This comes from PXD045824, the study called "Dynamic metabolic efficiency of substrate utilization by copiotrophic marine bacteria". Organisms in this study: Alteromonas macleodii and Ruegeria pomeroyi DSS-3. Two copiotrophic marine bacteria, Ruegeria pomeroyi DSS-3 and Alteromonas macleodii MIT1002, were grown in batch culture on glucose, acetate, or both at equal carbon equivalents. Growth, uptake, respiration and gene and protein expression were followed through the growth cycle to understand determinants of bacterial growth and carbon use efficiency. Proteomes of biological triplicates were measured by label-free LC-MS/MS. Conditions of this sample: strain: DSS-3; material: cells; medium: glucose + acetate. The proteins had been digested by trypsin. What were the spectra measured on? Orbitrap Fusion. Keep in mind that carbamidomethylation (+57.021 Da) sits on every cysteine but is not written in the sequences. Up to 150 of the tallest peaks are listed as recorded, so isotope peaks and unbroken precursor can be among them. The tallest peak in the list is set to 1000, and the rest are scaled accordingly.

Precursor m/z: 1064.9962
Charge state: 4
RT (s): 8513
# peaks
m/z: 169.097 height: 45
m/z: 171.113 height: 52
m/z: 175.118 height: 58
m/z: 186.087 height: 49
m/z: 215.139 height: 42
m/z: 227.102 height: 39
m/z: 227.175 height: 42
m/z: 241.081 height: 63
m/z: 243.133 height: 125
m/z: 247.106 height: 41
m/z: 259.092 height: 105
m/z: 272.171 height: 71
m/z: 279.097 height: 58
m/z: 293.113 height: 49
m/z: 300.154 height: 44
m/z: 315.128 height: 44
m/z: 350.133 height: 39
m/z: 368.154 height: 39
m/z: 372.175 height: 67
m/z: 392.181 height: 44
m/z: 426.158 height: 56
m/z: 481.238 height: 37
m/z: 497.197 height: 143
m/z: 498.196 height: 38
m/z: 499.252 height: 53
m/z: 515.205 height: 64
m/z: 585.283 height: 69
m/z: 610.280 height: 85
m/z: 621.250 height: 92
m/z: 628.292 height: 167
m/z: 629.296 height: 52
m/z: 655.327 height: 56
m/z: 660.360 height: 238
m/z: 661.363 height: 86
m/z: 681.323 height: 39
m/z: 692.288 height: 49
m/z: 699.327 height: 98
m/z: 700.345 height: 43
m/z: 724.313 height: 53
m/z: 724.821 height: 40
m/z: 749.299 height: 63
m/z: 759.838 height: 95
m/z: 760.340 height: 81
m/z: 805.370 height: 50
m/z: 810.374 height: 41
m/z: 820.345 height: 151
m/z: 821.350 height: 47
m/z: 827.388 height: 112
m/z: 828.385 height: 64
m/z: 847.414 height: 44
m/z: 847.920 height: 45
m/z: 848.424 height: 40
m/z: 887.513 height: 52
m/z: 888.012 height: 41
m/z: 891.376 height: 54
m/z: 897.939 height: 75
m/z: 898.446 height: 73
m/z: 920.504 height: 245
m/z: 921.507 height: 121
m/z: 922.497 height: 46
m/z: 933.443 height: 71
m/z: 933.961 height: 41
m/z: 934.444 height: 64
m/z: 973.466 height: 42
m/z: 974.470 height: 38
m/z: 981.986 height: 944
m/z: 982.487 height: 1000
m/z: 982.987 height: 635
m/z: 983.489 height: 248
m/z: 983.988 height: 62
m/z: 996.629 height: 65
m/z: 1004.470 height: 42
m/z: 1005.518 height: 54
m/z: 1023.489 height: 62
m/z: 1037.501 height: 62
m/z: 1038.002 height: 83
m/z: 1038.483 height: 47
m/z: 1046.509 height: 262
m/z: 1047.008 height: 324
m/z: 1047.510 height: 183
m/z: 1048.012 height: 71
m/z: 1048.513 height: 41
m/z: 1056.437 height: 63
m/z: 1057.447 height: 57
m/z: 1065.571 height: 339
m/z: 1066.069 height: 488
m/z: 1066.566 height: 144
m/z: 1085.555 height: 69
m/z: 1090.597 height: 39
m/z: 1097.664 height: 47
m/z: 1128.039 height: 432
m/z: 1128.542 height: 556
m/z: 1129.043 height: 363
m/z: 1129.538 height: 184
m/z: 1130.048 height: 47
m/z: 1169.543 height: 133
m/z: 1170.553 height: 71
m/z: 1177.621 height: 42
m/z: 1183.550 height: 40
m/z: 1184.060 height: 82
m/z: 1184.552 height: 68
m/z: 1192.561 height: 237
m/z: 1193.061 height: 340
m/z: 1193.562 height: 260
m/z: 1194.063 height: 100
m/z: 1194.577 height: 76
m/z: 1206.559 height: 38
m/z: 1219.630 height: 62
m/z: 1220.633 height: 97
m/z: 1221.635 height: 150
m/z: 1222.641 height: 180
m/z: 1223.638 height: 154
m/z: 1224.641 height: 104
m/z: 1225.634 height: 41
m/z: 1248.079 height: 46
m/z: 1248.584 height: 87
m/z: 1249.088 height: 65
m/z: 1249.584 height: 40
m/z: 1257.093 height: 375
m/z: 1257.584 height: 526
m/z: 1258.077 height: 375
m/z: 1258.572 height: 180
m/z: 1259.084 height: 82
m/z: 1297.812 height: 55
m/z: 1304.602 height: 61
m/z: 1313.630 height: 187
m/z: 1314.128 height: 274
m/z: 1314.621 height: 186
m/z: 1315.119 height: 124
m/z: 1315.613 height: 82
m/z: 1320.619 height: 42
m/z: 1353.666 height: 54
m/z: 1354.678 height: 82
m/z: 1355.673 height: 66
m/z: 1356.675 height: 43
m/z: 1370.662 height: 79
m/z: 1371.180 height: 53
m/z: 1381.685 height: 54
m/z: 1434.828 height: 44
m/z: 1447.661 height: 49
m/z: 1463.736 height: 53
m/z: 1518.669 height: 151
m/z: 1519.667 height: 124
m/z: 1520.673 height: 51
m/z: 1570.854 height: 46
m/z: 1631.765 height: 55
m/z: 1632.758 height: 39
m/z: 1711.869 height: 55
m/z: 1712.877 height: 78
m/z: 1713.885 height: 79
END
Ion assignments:
- internal-PA, 169.097
- y1, 175.118
- internal-GQ, 186.087
- internal-LE-CO, 215.139
- internal-EP, 227.102
- internal-LL, 227.175
- b2-H2O, 241.081
- internal-LE, 243.133
- b2, 259.092
- y2, 272.171
- internal-YD, 279.097
- internal-EY, 293.113
- internal-DAL, 300.154
- internal-EGQ, 315.128
- internal-YDA, 350.133
- internal-LEE, 372.175
- internal-DLY, 392.181
- b4-H2O, 426.158
- b5-H2O, 497.197
- b5-H2O isotope, 498.196
- internal-PATSAA, 499.252
- b5, 515.205
- b6-H2O, 610.280
- b6, 628.292
- b6 isotope, 629.296
- y5, 660.360
- y5 isotope, 661.363
- b7-H2O, 681.323
- b7, 699.327
- b8, 827.388
- b8 isotope, 828.385
- y15²⁺, 847.414
- y15²⁺ isotope, 847.920
- y15²⁺ 2nd isotope, 848.424
- y16²⁺, 897.939
- y16²⁺ isotope, 898.446
- y18-NH3²⁺, 973.466
- y18²⁺, 981.986
- y18²⁺ isotope, 982.487
- y18²⁺ 2nd isotope, 982.987
- y18²⁺ 3rd isotope, 983.489
- y19-H2O²⁺, 1037.501
- y19-H2O²⁺ isotope, 1038.002
- y19²⁺, 1046.509
- y19²⁺ isotope, 1047.008
- y19²⁺ 2nd isotope, 1047.510
- y19²⁺ 3rd isotope, 1048.012
- y20²⁺, 1128.039
- y20²⁺ isotope, 1128.542
- y20²⁺ 2nd isotope, 1129.043
- y20²⁺ 3rd isotope, 1129.538
- b12, 1169.543
- b12 isotope, 1170.553
- y21-H2O²⁺, 1183.550
- y21-H2O²⁺ isotope, 1184.060
- y21-H2O²⁺ 2nd isotope, 1184.552
- y21²⁺, 1192.561
- y21²⁺ isotope, 1193.061
- y21²⁺ 2nd isotope, 1193.562
- y21²⁺ 3rd isotope, 1194.063
- y10-NH3, 1206.559
- y22-H2O²⁺, 1248.079
- y22-H2O²⁺ isotope, 1248.584
- y22-H2O²⁺ 2nd isotope, 1249.088
- y22-H2O²⁺ 3rd isotope, 1249.584
- y22²⁺, 1257.093
- y22²⁺ isotope, 1257.584
- y22²⁺ 2nd isotope, 1258.077
- y22²⁺ 3rd isotope, 1258.572
- y23²⁺, 1313.630
- y23²⁺ isotope, 1314.128
- y23²⁺ 2nd isotope, 1314.621
- y23²⁺ 3rd isotope, 1315.119
- b15, 1518.669
- b15 isotope, 1519.667
- b15 2nd isotope, 1520.673
- b16, 1631.765
- b16 isotope, 1632.758
Possible sequences:
- EEGQALAQGGDLYDALLEEYEPATSAAQIAETFDTMRPR	fairly high
Formula: C183H282N48O67S; Theoretical neutral mass: 4255.9856 Da; Precursor error: -7.0 ppm; Explained intensity: 69%; Bond coverage: 18 of 38; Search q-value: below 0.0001; Protein match: Metal-dependent carboxypeptidase (SPO2053, Q5LRS2); Position in protein: 135-173; Measured neutral mass: 4255.956 Da; Order taken from the database: G3-A5, G9-L12, Y13-A15, P22-A23, S25-D34, T35-R37